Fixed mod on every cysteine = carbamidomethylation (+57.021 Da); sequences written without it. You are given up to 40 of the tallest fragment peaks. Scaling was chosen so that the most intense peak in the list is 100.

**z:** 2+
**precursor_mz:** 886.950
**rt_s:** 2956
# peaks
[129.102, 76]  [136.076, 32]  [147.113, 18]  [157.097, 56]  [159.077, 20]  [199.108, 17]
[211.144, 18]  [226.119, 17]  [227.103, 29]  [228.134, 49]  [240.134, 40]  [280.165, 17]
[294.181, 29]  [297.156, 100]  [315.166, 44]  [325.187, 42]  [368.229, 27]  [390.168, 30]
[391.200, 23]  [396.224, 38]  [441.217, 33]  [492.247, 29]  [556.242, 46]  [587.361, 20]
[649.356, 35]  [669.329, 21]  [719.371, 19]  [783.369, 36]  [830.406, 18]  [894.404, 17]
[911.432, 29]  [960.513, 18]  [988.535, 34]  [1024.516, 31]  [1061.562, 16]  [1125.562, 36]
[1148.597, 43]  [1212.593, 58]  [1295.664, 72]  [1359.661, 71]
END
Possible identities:
#1 GVASVFSTLQNIDM(+15.99)FK (confident)
Intensity explained: 72%
Bond coverage: 14 of 15
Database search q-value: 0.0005
Taxon: Acetivibrio thermocellus
Residues the ladder does not order: G1-V2
What each peak is: 129.102 -> a2, 147.113 -> y1, 157.097 -> b2, 159.077 -> internal AS, 228.134 -> b3, 294.181 -> y2, 297.156 -> b4-H2O, 315.166 -> b4, 396.224 -> b5-H2O, 441.217 -> y3, 492.247 -> y4-CH4SO, 556.242 -> y4, 669.329 -> y5, 719.371 -> y6-CH4SO, 783.369 -> y6, 894.404 -> y7-NH3, 911.432 -> y7, 960.513 -> y8-CH4SO, 1024.516 -> y8, 1061.562 -> y9-CH4SO, 1125.562 -> y9, 1148.597 -> y10-CH4SO, 1212.593 -> y10, 1295.664 -> y11-CH4SO, 1359.661 -> y11

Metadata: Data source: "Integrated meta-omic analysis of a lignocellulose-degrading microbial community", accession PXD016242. Sample details: organism: SEM1b microbial consortium (Ruminiclostridium thermocellum, Coprothermobacter proteolyticus, Methanothermobacter thermautotrophicus and others); material: cells from culture; medium: spruce cellulose medium; time: 13 h. Proteolysis: trypsin. Fragmentation: HCD; instrument: Q Exactive.